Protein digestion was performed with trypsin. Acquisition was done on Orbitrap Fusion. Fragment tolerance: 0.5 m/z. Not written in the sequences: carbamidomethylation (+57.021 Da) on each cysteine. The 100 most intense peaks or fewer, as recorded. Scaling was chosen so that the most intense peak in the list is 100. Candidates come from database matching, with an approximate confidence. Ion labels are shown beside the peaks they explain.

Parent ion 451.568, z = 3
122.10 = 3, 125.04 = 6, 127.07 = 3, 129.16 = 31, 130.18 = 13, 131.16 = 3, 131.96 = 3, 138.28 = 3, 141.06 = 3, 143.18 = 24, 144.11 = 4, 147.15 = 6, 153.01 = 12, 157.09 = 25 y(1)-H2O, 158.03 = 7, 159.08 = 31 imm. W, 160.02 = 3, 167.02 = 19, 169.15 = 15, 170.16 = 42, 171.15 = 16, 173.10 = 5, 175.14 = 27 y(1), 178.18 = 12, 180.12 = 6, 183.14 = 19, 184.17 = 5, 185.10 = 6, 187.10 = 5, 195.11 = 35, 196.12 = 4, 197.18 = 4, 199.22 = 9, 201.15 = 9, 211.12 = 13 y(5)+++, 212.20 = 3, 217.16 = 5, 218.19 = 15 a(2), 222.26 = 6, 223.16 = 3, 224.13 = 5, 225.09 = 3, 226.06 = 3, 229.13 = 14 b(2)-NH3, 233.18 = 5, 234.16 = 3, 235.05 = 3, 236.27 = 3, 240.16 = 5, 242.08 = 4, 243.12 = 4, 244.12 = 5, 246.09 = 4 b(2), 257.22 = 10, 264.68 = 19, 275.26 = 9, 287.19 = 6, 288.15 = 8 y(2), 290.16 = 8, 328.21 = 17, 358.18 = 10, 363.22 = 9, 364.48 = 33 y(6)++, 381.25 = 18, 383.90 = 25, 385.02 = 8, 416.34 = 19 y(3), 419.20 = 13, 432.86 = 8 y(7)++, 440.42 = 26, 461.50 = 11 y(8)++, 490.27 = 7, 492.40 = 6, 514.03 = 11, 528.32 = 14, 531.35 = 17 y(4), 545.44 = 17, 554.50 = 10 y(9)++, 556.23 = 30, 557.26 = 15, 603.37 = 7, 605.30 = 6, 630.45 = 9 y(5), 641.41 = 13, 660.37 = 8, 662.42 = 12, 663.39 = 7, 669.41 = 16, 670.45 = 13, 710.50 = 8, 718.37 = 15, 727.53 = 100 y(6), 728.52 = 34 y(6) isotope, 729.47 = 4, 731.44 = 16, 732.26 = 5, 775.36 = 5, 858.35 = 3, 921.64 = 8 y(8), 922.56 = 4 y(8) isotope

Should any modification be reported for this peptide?
No, none.

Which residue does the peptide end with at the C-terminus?
R = arginine.

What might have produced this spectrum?
NMWGHPVDKLR (very high)

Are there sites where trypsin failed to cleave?
1 altogether: after K9.

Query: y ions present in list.
y1, y2, y3, y4, y5, y6, y7, y8 and y9.

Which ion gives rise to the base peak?
m/z 727.53 corresponds to y(6), i.e. the last 6 residues (PVDKLR), charge 1+.